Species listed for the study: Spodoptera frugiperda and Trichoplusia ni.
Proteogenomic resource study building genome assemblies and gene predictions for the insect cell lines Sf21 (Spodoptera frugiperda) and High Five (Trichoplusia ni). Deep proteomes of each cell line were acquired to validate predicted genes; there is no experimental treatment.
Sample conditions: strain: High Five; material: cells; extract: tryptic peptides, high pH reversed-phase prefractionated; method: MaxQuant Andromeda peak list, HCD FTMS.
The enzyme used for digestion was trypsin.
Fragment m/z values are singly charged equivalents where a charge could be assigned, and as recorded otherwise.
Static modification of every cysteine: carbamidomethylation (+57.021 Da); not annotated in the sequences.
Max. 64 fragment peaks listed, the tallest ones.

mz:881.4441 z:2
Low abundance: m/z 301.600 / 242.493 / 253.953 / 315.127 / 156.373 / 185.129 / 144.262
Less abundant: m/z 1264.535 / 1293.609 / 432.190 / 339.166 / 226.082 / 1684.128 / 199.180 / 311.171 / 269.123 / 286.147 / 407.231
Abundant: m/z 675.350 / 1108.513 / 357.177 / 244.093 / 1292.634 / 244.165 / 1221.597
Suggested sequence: ENLLAISW(+31.99)QPGNYPK
Reliability: good, 85%
Monoisotopic mass: 1760.8733 Da | Mass error: +0.2 ppm | Intensity explained: 77% | Bond coverage: 8 of 14 | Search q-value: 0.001 | Species: Trichoplusia ni | Observed mass: 1760.874 Da
Marked peaks: 185.129 -> internal-LA; 226.082 -> b2-H2O; 244.093 -> b2; 244.165 -> y2; 339.166 -> b3-H2O; 357.177 -> b3; 407.231 -> y3; 432.190 -> internal-PGNY; 675.350 -> y6; 1108.513 -> y9; 1221.597 -> y10; 1292.634 -> y11